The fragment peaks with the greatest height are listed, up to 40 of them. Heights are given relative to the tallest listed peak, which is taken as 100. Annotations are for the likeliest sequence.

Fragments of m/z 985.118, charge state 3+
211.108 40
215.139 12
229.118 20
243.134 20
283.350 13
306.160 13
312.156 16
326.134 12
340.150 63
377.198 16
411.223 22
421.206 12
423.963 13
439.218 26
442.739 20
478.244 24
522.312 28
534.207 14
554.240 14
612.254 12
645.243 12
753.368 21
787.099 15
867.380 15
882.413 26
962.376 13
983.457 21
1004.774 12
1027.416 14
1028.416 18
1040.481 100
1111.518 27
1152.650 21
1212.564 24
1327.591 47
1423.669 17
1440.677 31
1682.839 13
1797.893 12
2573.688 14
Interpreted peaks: b2 211.108, LE-CO internal 215.139, VE internal 229.118, LE internal 243.134, y2 306.160, a3 312.156, b3 340.150, y3 377.198, a4 411.223, b4-H2O 421.206, b4 439.218, y4 478.244, C(cam)MLE internal 534.207, b5 554.240, y6 753.368, b8 867.380, y7 882.413, y8 983.457, b9 1027.416, y9 1040.481, y10 1111.518, y11 1212.564, y12 1327.591, y13 1440.677
Candidate peptides:
#1 (pyro)-QVEVDGQQC(cam)MLEILDTAGTEQFTAMR (secure)
PTMs: cyclisation to pyroglutamate on the N-terminus and carbamidomethylation on C9 | Elemental formula: C123H197N33O45S3 | Share of listed intensity explained: 72%

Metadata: The sample was taken from Dicentrarchus labrax. Recorded for this sample: material: liver; time: 85 days of feeding. The proteins had been digested by trypsin. MS instrument: Q Exactive.